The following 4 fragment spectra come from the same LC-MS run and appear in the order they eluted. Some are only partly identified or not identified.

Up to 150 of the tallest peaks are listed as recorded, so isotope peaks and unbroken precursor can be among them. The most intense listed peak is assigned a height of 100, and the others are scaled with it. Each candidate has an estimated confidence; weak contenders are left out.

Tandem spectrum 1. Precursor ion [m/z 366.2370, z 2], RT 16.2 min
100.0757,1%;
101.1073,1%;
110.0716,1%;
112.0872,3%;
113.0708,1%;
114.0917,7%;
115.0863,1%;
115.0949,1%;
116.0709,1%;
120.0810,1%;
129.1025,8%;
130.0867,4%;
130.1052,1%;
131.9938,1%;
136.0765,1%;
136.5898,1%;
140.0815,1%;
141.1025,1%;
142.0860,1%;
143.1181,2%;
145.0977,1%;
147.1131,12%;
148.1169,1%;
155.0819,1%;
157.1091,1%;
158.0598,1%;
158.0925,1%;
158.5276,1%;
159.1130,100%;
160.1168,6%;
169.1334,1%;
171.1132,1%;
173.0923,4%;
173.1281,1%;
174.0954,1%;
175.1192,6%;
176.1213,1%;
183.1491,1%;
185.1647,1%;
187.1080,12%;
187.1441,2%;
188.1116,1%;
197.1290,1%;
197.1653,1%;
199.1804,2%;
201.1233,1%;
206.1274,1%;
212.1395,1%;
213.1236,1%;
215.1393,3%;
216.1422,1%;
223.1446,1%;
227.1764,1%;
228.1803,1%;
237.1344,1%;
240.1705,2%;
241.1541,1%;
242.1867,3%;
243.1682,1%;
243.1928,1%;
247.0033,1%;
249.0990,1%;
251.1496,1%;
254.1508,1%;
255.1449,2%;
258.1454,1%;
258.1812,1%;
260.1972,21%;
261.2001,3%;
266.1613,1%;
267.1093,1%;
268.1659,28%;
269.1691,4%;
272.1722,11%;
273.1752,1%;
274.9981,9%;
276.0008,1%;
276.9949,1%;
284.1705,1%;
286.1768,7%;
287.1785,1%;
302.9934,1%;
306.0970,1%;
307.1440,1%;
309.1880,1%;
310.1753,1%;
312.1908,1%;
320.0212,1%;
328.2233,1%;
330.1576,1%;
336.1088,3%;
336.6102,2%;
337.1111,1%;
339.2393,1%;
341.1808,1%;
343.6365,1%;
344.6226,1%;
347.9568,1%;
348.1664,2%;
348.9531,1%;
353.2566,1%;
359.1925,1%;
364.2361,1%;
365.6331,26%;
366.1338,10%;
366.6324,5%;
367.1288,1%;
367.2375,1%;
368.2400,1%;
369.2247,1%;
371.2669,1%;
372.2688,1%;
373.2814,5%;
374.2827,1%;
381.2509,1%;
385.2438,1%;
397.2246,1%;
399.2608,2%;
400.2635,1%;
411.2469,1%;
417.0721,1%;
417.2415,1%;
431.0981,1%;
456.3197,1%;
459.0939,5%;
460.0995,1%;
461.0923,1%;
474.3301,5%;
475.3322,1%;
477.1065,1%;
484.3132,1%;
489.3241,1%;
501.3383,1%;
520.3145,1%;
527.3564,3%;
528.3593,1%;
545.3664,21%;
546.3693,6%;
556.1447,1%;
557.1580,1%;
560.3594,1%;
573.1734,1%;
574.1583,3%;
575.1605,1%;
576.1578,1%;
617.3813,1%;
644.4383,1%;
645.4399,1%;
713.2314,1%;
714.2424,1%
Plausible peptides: {"SVATILK": "99%"}
Organism: Homo sapiens
Peak labels: imm K = 101.1073; y1-H2O = 129.1025; y1-NH3 = 130.0867; y1-H2O isotope = 130.1052; int VA-CO = 143.1181; int AT-CO = 145.0977; y1 = 147.1131; y1 isotope = 148.1169; int AT-H2O = 155.0819; a2 = 159.1130; a2 isotope = 160.1168; int VA = 171.1132; int AT = 173.0923; int AT isotope = 174.0954; b2 = 187.1080; int TI-CO = 187.1441; b2 isotope = 188.1116; int TI-H2O = 197.1290; int IL-CO = 199.1804; int TI = 215.1393; int TI isotope = 216.1422; int IL = 227.1764; y2-H2O = 242.1867; y2-NH3 = 243.1682; y2-H2O isotope = 243.1928; b3 = 258.1454; y2 = 260.1972; y2 isotope = 261.2001; int ATI-H2O = 268.1659; int ATI-H2O isotope = 269.1691; int ATI = 286.1768; int ATI isotope = 287.1785; int TIL = 328.2233; b4-H2O = 341.1808; b4 = 359.1925; y3 = 373.2814; y3 isotope = 374.2827; int VATI = 385.2438; int ATIL = 399.2608; int ATIL isotope = 400.2635; y4-H2O = 456.3197; y4 = 474.3301; y4 isotope = 475.3322; y5-H2O = 527.3564; y5-H2O isotope = 528.3593; y5 = 545.3664; y5 isotope = 546.3693; y6 = 644.4383; y6 isotope = 645.4399

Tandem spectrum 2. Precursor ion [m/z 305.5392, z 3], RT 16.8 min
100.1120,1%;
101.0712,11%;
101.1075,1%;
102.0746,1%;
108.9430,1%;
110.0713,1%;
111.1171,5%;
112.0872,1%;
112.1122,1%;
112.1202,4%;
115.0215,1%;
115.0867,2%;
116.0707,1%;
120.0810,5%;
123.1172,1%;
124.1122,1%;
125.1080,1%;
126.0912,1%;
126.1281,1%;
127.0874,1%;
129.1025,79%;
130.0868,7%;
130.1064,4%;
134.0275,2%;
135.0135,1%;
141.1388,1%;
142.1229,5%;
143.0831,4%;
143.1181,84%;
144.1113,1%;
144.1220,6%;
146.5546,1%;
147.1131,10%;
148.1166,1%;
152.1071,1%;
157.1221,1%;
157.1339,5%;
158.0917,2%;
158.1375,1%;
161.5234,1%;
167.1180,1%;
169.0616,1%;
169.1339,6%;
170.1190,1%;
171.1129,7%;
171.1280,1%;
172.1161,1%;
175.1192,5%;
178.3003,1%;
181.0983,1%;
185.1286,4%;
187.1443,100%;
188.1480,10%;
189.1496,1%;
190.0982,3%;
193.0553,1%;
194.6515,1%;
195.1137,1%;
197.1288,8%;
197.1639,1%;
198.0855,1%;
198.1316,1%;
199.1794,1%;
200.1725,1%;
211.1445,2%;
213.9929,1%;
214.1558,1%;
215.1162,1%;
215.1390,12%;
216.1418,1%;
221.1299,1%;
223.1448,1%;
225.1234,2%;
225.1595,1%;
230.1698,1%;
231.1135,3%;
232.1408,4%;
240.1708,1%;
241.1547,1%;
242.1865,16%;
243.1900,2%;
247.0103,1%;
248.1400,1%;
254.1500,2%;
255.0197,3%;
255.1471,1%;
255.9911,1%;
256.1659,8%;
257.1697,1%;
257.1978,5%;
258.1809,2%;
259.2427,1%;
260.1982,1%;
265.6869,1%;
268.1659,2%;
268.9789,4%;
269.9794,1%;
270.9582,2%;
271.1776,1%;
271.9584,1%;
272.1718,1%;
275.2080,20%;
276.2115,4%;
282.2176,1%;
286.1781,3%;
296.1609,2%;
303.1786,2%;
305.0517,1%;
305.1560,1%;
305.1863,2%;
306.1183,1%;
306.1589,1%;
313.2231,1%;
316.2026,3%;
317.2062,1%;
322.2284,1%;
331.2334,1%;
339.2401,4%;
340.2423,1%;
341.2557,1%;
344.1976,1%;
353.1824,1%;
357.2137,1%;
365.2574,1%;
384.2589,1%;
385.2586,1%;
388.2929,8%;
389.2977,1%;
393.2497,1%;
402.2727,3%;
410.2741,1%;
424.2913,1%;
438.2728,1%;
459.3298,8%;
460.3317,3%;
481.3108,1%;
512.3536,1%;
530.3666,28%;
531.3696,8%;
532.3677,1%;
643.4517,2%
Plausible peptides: {"GLTLAALKK": "99%"}
Organism: Homo sapiens
Peak labels: imm K = 101.1075; y1-H2O = 129.1025; y1-NH3 = 130.0868; y1-H2O isotope = 130.1064; a2 = 143.1181; a2 isotope = 144.1220; y1 = 147.1131; y1 isotope = 148.1166; b2 = 171.1129; b2 isotope = 172.1161; y3++ = 194.6515; y4++ = 230.1698; b3-H2O = 254.1500; int LAA = 256.1659; int LAA isotope = 257.1697; y2-H2O = 257.1978; y2-NH3 = 258.1809; y5++ = 265.6869; int TLA-H2O = 268.1659; y2 = 275.2080; y2 isotope = 276.2115; int TLA = 286.1781; int ALK = 313.2231; y6++ = 322.2284; int TLAA = 357.2137; int AALK = 384.2589; y3 = 388.2929; y3 isotope = 389.2977; b5-H2O = 438.2728; y4 = 459.3298; y4 isotope = 460.3317; y5 = 530.3666; y5 isotope = 531.3696; y6 = 643.4517

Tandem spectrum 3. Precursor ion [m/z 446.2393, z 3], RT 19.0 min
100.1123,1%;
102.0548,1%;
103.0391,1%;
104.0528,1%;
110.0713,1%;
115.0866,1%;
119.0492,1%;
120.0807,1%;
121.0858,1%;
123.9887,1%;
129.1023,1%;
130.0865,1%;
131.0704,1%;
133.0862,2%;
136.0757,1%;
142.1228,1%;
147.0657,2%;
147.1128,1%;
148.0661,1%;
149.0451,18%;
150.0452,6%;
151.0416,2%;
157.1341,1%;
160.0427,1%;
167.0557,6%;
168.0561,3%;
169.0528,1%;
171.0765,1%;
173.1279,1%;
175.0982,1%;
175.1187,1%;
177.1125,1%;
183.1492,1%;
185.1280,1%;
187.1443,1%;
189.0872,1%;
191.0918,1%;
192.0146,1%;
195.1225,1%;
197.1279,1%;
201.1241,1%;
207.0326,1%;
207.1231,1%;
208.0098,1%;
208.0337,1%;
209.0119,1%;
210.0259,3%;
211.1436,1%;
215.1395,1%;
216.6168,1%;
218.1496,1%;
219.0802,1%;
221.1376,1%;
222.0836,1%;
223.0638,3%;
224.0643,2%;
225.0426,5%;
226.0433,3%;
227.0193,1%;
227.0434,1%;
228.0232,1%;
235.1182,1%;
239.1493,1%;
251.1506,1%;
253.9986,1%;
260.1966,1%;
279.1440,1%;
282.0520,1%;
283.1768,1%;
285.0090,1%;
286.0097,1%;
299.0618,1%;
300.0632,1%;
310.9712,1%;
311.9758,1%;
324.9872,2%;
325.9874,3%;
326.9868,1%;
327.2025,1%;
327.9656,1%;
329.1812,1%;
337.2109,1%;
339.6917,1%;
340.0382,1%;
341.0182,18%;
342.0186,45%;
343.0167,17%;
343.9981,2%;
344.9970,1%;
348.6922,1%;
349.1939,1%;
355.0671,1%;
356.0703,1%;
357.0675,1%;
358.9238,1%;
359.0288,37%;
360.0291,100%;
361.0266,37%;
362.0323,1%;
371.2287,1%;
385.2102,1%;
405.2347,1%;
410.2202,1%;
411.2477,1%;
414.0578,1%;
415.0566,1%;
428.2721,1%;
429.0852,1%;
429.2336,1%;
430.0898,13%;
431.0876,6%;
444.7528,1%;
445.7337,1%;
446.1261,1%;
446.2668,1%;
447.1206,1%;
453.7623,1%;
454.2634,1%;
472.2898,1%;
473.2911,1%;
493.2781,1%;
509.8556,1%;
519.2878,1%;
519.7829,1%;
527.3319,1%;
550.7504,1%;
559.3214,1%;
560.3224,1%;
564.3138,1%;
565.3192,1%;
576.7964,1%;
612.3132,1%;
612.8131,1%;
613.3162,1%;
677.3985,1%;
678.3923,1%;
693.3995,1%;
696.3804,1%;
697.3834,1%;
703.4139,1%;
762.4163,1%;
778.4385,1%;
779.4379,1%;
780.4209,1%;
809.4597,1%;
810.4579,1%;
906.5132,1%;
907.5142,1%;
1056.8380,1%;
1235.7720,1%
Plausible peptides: {"IADMPLHSPLSR": "60%"}
Peak labels: imm M = 104.0528; imm H = 110.0713; a2 = 157.1341; y1 = 175.1187; b2 = 185.1280; y6-H2O++ = 339.6917; y6++ = 348.6922; y6++ isotope = 349.1939; y7++ = 405.2347; y8++ = 453.7623; y8++ isotope = 454.2634; y4 = 472.2898; y4 isotope = 473.2911; y9++ = 519.2878; y5 = 559.3214; y5 isotope = 560.3224; y10++ = 576.7964; y11++ = 612.3132; y11++ isotope = 612.8131; y11++ 2nd isotope = 613.3162; y6 = 696.3804; y6 isotope = 697.3834; y7 = 809.4597; y7 isotope = 810.4579; y8 = 906.5132; y8 isotope = 907.5142

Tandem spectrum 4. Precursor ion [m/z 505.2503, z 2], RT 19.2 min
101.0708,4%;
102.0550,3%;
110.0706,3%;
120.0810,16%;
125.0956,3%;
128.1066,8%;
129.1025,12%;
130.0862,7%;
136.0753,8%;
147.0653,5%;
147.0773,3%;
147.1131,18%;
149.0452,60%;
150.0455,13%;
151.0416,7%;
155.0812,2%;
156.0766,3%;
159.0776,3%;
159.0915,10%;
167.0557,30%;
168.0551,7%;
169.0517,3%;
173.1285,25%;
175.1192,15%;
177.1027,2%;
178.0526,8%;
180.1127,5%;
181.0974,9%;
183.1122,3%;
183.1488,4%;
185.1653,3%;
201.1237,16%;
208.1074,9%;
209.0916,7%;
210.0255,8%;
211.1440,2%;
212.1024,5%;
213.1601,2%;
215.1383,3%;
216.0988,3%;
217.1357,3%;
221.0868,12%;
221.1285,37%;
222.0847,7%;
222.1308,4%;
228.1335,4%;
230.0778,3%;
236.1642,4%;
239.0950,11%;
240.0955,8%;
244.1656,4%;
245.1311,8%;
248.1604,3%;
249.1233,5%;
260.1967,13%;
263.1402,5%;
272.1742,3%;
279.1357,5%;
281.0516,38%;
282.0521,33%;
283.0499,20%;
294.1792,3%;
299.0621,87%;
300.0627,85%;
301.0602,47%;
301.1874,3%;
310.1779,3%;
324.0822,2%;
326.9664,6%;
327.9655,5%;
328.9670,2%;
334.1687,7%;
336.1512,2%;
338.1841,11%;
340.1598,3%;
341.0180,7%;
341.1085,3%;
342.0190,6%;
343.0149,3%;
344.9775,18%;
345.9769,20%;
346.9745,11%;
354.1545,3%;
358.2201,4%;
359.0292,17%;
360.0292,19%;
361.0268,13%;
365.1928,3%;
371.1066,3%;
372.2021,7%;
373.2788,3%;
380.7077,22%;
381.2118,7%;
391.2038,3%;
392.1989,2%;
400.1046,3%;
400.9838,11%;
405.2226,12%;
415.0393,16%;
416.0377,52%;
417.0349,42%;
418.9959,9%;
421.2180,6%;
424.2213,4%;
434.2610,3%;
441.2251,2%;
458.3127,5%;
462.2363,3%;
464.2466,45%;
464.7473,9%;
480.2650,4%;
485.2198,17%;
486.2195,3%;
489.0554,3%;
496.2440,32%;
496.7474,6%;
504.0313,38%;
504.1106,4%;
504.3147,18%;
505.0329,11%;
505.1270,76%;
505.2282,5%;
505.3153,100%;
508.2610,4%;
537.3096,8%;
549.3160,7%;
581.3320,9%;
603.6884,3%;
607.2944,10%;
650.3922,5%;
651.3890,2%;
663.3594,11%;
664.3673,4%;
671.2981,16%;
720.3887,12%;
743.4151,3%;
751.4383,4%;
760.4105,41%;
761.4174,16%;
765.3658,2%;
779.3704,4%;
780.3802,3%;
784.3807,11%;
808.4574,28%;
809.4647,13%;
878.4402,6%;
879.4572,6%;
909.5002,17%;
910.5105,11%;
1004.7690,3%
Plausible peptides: {"QPLWM(ox)YR": "90%"}
Organism: Homo sapiens
Peak labels: a1 = 101.0708; imm Y = 136.0753; imm W = 159.0915; y1 = 175.1192; b2-H2O = 208.1074; b2-NH3 = 209.0916; y4++ = 336.1512; y2 = 338.1841; y3-CH4SO = 421.2180; y6++ = 441.2251; y3 = 485.2198; y3 isotope = 486.2195; precursor-H2O++ = 496.2440; precursor-H2O++ isotope = 496.7474; b4-NH3 = 508.2610; y4 = 671.2981; y5-CH4SO = 720.3887; y5 = 784.3807

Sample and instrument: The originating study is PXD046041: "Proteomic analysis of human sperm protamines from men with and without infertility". Species: Homo sapiens. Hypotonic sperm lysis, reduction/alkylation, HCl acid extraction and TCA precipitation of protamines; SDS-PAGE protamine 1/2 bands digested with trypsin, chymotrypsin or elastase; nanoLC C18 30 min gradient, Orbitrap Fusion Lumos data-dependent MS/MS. Digested with trypsin. Instrument for these spectra: Orbitrap Fusion Lumos.